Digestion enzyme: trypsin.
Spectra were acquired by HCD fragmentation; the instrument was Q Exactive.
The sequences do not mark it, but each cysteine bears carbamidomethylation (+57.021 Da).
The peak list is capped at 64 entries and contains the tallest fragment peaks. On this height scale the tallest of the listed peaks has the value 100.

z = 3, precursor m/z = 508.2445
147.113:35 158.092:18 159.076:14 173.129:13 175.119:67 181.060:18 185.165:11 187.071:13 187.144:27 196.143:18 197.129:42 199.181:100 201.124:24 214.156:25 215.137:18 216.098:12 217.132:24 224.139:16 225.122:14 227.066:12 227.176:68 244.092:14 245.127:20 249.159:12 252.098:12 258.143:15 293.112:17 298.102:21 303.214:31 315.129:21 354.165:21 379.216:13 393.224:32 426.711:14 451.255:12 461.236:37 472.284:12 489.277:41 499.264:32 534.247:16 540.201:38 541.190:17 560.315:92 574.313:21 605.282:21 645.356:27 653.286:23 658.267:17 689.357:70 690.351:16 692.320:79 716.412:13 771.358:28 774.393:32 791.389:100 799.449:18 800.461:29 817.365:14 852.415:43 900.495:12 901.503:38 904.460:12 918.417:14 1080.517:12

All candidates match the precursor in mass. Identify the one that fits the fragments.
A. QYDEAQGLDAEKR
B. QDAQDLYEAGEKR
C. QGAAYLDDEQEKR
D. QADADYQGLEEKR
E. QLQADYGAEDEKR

B - QDAQDLYEAGEKR.

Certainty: 99%
Annotated peaks:
158.092: y1-NH3
175.119: y1
216.098: a2
227.066: b2-NH3
244.092: b2
298.102: b3-NH3
303.214: y2
315.129: b3
426.711: y7(2+)
489.277: y4
540.201: b5-H2O
541.190: b5-NH3
560.315: y5
653.286: b6-H2O
689.357: y6
852.415: y7
1080.517: y9